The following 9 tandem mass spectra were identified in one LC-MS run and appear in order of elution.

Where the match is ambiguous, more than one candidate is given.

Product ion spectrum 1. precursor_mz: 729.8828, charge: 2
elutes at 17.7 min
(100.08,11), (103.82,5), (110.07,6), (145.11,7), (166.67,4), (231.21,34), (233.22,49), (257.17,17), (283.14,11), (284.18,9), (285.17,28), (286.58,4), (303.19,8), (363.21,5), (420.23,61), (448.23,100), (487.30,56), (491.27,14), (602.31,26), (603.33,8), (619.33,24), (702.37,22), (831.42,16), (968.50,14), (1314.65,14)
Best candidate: [iTRAQ4plex]-FQAVC[Methylthio]K[iTRAQ4plex]SWR
Match confidence: highly likely
Backbone bonds with an ion: 3 of 8
Observed mass: 1457.751 Da
Fragment assignments:
145.11	cleaved tag
420.23	b2
448.23	y3
491.27	b3
968.50	y6

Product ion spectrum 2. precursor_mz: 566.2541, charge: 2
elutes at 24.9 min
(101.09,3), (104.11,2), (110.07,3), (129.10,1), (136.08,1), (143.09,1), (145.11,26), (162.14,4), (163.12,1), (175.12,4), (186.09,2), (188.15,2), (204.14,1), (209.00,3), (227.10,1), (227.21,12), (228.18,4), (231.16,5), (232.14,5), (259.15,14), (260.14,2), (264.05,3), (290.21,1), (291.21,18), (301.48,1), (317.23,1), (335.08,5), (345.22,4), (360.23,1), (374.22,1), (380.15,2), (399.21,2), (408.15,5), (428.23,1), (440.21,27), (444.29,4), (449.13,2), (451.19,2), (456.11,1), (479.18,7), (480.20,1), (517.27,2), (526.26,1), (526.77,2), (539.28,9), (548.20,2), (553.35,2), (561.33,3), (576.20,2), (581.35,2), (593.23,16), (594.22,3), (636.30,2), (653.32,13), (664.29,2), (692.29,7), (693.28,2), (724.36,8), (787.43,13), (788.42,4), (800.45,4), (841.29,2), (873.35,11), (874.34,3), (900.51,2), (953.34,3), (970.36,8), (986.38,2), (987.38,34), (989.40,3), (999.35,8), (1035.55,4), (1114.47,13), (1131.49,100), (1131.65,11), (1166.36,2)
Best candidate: [iTRAQ4plex]-NC[Methylthio]ANVC[Methylthio]K[iTRAQ4plex]
Match confidence: almost certain
Backbone bonds with an ion: 6 of 6
Observed mass: 1130.494 Da
Fragment assignments:
145.11	cleaved tag
231.16	a1
259.15	b1
291.21	y1
335.08	internal C[Methylthio]AN
380.15	a2
408.15	b2
440.21	y2
451.19	a3
479.18	b3
539.28	y3
576.20	b4-NH3
593.23	b4
636.30	y4-NH3
653.32	y4
664.29	a5
692.29	b5
724.36	y5
841.29	b6
873.35	y6

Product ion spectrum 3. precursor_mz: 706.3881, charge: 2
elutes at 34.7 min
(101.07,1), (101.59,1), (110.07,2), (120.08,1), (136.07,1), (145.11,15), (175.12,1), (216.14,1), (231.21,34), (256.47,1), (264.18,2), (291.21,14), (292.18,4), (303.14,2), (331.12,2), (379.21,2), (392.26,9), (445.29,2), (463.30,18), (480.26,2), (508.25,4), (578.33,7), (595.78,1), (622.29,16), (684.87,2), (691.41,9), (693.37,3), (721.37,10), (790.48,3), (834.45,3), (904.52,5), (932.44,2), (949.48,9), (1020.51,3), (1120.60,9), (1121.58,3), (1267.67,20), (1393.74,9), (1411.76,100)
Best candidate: [iTRAQ4plex]-FSENVLDATK[iTRAQ4plex]
Match confidence: almost certain
Backbone bonds with an ion: 9 of 9
Observed mass: 1410.762 Da
Fragment assignments:
120.08	Imm-F
145.11	cleaved tag
264.18	a1
291.21	y1
292.18	b1
379.21	b2
392.26	y2
445.29	y3-H2O
463.30	y3
480.26	a3
508.25	b3
578.33	y4
622.29	b4
691.41	y5
693.37	a5
721.37	b5
790.48	y6
834.45	b6
904.52	y7
932.44	b7-NH3
949.48	b7
1020.51	b8
1120.60	y9
1121.58	b9
1411.76	precursor

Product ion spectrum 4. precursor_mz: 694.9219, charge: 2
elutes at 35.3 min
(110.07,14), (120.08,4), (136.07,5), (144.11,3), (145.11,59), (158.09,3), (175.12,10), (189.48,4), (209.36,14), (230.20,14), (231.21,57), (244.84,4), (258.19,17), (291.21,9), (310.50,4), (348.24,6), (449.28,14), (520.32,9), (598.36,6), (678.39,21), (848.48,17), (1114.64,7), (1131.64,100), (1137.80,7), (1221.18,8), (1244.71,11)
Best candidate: [iTRAQ4plex]-IPSVGLGTATGK[iTRAQ4plex]
Match confidence: almost certain
Backbone bonds with an ion: 8 of 11
Observed mass: 1387.829 Da
Fragment assignments:
145.11	cleaved tag
230.20	a1
258.19	b1
291.21	y1
348.24	y2
449.28	y3
520.32	y4
598.36	b5
678.39	y6
848.48	y8
1131.64	y11

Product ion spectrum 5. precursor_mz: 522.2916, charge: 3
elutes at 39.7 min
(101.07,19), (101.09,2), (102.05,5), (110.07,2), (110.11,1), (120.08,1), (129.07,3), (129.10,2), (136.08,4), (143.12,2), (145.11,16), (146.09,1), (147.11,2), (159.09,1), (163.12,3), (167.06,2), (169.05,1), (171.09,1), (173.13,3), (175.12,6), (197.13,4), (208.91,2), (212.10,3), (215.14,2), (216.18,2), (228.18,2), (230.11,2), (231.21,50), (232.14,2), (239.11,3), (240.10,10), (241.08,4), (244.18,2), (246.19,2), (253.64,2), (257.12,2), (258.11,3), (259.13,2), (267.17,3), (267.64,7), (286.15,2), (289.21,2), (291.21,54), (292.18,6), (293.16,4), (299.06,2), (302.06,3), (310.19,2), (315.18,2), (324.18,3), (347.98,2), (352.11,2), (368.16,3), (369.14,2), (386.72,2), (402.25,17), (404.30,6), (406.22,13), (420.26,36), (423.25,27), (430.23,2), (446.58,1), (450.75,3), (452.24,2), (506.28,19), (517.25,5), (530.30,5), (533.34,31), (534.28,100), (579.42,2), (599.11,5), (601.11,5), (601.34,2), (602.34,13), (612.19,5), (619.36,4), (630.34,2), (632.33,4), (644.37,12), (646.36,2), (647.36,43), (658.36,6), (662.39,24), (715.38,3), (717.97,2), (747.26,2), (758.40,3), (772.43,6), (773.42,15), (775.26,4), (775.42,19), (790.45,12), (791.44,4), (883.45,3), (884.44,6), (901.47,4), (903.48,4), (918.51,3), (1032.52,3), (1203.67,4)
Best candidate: [iTRAQ4plex]-FNQIQQELEK[iTRAQ4plex]
Match confidence: almost certain
Backbone bonds with an ion: 9 of 9
Observed mass: 1563.853 Da
Fragment assignments:
101.07	Imm-Q
102.05	Imm-E
120.08	Imm-F
145.11	cleaved tag
230.11	internal QE-CO
240.10	internal QE-H2O
257.12	internal QQ
258.11	internal QE
267.17	y3²⁺
291.21	y1
292.18	b1
386.72	y5-H2O²⁺
402.25	y2-H2O
406.22	b2
420.26	y2
450.75	y6-H2O²⁺
506.28	a3
517.25	b3-NH3
533.34	y3
534.28	b3
619.36	a4
630.34	b4-NH3
644.37	y4-H2O
647.36	b4
662.39	y4
758.40	b5-NH3
772.43	y5-H2O
773.42	y5-NH3
775.42	b5
790.45	y5
901.47	y6-NH3
903.48	b6
918.51	y6
1032.52	b7

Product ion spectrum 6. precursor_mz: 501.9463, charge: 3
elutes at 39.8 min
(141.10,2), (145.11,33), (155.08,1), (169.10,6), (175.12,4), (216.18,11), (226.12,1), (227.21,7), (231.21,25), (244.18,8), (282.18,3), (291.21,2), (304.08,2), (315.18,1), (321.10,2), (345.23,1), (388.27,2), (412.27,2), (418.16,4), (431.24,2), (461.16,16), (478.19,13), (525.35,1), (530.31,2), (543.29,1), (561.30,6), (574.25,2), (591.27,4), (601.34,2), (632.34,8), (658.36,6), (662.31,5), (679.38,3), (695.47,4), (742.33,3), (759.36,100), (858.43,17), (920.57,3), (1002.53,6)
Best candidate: [iTRAQ4plex]-SLSEAITGAVQQR
Match confidence: highly likely
Backbone bonds with an ion: 8 of 12
Observed mass: 1502.817 Da
Fragment assignments:
145.11	cleaved tag
175.12	y1
345.23	b2
431.24	y3
530.31	y4
543.29	b4-H2O
561.30	b4
601.34	y5
632.34	b5
658.36	y6

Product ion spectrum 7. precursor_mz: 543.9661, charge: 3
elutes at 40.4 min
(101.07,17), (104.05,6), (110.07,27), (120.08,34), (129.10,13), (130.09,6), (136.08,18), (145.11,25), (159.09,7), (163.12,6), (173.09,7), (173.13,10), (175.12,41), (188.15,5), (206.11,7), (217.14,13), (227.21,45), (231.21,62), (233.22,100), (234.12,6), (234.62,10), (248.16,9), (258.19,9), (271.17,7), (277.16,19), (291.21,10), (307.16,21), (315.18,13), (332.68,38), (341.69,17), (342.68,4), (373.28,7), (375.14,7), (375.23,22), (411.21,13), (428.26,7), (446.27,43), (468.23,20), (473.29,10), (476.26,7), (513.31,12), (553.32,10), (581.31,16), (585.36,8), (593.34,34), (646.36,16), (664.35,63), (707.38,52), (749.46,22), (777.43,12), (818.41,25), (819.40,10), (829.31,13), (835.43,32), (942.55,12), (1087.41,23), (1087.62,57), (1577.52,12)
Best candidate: [iTRAQ4plex]-EHGLTLQNFASIR
Match confidence: almost certain
Backbone bonds with an ion: 10 of 12
Observed mass: 1628.876 Da
Fragment assignments:
101.07	Imm-Q
110.07	Imm-H
120.08	Imm-F
145.11	cleaved tag
175.12	y1
206.11	b2²⁺
234.62	b3²⁺
271.17	y2-NH3
332.68	b5-H2O²⁺
341.69	b5²⁺
375.23	y3
411.21	b2
428.26	y4-H2O
446.27	y4
468.23	b3
553.32	a4
581.31	b4
593.34	y5
664.35	b5-H2O
707.38	y6
777.43	b6-H2O
818.41	y7-NH3
835.43	y7

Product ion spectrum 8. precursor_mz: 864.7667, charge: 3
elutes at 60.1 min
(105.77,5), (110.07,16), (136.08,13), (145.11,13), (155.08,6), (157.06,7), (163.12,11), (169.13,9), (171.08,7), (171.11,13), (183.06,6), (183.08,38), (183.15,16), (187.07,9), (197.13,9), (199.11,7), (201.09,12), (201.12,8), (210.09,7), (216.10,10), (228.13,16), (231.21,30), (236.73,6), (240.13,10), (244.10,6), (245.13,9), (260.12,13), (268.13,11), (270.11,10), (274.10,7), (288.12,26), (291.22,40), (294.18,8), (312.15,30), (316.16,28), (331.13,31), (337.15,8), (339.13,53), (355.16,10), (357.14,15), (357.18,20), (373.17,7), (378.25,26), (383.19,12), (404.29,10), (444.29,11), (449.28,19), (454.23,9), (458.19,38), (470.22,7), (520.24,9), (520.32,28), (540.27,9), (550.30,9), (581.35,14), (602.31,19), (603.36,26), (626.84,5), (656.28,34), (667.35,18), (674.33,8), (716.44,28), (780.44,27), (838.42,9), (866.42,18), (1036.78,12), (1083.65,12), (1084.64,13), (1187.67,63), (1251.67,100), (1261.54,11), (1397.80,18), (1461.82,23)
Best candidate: [Acetyl]-SASSTPVDASGEPIPTSSVLM[Oxidation]AASK[iTRAQ4plex]
Match confidence: highly likely
Backbone bonds with an ion: 10 of 24
Protein's organism: Triticum aestivum
Observed mass: 2591.278 Da
Fragment assignments:
145.11	cleaved tag
183.08	b2-H2O
201.09	b2
216.10	internal ASG
260.12	a3
270.11	b3-H2O
274.10	internal DAS
288.12	b3
291.22	y1
312.15	internal PVD
331.13	internal DASG
357.14	b4-H2O
373.17	internal SSTP
378.25	y2
383.19	internal PVDA
449.28	y3
458.19	b5-H2O
470.22	internal PVDAS
520.32	y4
667.35	y5
716.44	y6-CH4SO
780.44	y6
1187.67	y11-CH4SO
1251.67	y11
1397.80	y13-CH4SO
1461.82	y13

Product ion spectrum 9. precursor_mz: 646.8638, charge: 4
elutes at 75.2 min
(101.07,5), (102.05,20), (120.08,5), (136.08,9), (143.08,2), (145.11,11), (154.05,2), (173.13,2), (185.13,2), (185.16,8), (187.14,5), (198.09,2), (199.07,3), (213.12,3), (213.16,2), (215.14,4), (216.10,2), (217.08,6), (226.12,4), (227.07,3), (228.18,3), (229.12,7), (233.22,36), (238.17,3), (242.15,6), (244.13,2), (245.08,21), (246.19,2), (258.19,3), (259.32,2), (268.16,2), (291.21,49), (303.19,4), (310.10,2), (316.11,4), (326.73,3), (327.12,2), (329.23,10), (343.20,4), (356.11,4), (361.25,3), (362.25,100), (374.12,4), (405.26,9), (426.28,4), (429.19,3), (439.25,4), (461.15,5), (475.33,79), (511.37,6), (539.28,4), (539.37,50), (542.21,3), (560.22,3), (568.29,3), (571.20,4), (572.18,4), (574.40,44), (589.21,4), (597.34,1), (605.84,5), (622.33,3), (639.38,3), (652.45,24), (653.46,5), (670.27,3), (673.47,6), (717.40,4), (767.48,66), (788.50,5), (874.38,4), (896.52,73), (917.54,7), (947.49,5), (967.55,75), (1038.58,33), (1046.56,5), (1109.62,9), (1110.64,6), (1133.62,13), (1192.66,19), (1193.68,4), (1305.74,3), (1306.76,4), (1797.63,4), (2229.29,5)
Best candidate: [iTRAQ4plex]-LAPILDEAAATLQSEEDVVIAK[iTRAQ4plex]
Match confidence: almost certain
Backbone bonds with an ion: 17 of 21
Observed mass: 2583.426 Da
Fragment assignments:
101.07	Imm-Q
102.05	Imm-E
143.08	internal AA
145.11	cleaved tag
185.13	internal IA
185.16	internal VI-CO
187.14	internal TL-CO
198.09	internal QS-H2O
199.07	internal SE-H2O
213.16	internal VI
215.14	internal TL
216.10	internal QS
217.08	internal SE
226.12	internal AAT-H2O
227.07	internal DE-H2O
229.12	internal LD
238.17	y3²⁺
242.15	internal LQ
244.13	internal AAT
245.08	internal DE
258.19	b1
291.21	y1
316.11	internal DEA
329.23	b2
343.20	internal TLQ
356.11	internal EED-H2O
362.25	y2
374.12	internal EED
426.28	b3
429.19	internal LDEA
439.25	internal PILD
461.15	internal SEED
475.33	y3
511.37	a4
539.37	b4
574.40	y4
622.33	y10-H2O²⁺
652.45	b5
673.47	y5
767.48	b6
788.50	y6
896.52	b7
917.54	y7
967.55	b8
1038.58	b9
1133.62	y9
1192.66	b11-H2O
1305.74	b12-H2O

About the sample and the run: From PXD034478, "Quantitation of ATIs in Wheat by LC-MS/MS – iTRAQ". Species in the dataset: Triticum aestivum and Triticum turgidum subsp. durum. Flour extracted with 50% 1-propanol/Tris/DTT (total extractable protein), acetone precipitation, trypsin digestion, iTRAQ 4-plex labelling, high-pH RP fractionation into 12 fractions, nanoLC on PepMap C18 with Q Exactive HF DDA. Conditions of this sample: material: wholemeal flour (grain); extract: total extractable protein (50% 1-propanol, Tris-HCl, DTT), tryptic peptides; itraq mix: control cultivar (114, 116) and ATI-silenced line (115, 117). The proteins had been digested by trypsin. MS/MS acquired on Q Exactive HF.